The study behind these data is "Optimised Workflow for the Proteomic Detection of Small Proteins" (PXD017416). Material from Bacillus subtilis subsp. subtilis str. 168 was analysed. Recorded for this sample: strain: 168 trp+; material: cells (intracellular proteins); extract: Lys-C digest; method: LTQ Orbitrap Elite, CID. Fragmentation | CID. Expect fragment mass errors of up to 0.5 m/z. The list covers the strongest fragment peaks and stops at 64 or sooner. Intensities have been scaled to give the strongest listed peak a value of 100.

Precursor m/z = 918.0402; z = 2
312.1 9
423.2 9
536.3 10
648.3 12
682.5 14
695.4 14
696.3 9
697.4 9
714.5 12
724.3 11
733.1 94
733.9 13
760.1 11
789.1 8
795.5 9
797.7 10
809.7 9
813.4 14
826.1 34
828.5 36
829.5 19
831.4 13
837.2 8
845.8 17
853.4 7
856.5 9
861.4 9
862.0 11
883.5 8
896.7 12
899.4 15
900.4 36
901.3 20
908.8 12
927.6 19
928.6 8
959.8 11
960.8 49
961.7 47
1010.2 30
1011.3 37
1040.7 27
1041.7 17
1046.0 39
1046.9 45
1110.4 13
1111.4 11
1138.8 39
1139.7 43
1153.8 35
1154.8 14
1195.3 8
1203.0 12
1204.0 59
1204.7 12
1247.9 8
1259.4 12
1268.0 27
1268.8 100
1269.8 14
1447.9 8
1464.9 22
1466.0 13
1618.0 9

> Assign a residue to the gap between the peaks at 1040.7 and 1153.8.
The spacing comes out at 113.1. That corresponds to leucine or isoleucine (L/I), residue mass 113.1.

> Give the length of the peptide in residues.
Its length is 17 residues.

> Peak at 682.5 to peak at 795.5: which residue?
The spacing comes out at 113.0. That corresponds to leucine or isoleucine (L/I), residue mass 113.1.

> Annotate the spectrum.
b7: 682.5
y6-NH3: 697.4
y6: 714.5
y13²⁺: 733.1
b14²⁺: 760.1
b8: 795.5
y14²⁺: 797.7
b15²⁺: 809.7
y15²⁺: 826.1
y7: 828.5
y7+i: 829.5
y8: 927.6
y8+i: 928.6
y9: 1040.7
y9+i: 1041.7
y10: 1153.8
y10+i: 1154.8
y11: 1268.8
y11+i: 1269.8
y13-NH3: 1447.9
y13: 1464.9
y13+i: 1466.0
b15: 1618.0

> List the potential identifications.
LAGEPVDILVNQRIVAK
Certainty: 99%
Close rivals: none in contention

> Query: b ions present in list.
b7, b8, b14 and b15.